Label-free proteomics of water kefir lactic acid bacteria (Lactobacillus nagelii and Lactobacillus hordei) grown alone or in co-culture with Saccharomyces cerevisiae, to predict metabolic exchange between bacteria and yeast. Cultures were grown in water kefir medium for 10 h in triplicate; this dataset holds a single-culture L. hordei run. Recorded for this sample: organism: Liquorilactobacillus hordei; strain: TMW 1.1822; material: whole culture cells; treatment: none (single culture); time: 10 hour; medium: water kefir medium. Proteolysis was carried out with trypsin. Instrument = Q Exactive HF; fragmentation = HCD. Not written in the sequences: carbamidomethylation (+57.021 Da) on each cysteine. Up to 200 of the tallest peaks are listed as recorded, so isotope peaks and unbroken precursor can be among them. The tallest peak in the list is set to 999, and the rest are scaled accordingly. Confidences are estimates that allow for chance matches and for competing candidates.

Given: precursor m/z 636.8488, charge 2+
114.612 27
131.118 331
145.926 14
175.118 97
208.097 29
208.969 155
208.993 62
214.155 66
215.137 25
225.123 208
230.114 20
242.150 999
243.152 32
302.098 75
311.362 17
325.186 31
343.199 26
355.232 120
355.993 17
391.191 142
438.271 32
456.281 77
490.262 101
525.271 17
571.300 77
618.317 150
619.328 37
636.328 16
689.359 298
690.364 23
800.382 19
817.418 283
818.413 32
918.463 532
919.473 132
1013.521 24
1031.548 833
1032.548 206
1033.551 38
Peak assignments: 175.118 -> y_1 | 391.191 -> y_3 | 490.262 -> y_4 | 618.317 -> y_5 | 689.359 -> y_6 | 817.418 -> y_7 | 918.463 -> y_8 | 1031.548 -> y_9 | 242.150 -> b_2 | 355.232 -> b_3 | 456.281 -> b_4 | 800.382 -> y_7-NH3 | 571.300 -> y_10-H2O^2 | 225.123 -> b_2-NH3 | 438.271 -> b_4-H2O | 214.155 -> a_2 | 215.137 -> internal-LT | 230.114 -> internal-TQ | 325.186 -> internal-QLT-H2O | 343.199 -> internal-QLT | 243.152 -> b_2 isotope | 690.364 -> y_6 isotope | 919.473 -> y_8 isotope | 1032.548 -> y_9 isotope | 1033.551 -> y_9 2nd isotope
Peptide: LQLTQAQVSER
Confidence: 0.99
Not ruled out: none
PTMs: none
Chemical formula: C53H93N17O19
Calculated mass: 1271.6834 Da
Precursor mass error: -0.2 ppm
Matched intensity: 84%
Bond coverage: 8 of 10
Source protein: Chromosome partitioning protein ParB (BSQ49_10730, A0A3S6QR79)
Protein positions: 142-152
Taxon: Liquorilactobacillus hordei
Neutral mass: 1271.683 Da
Order taken from the database: L1-Q2, S9-E10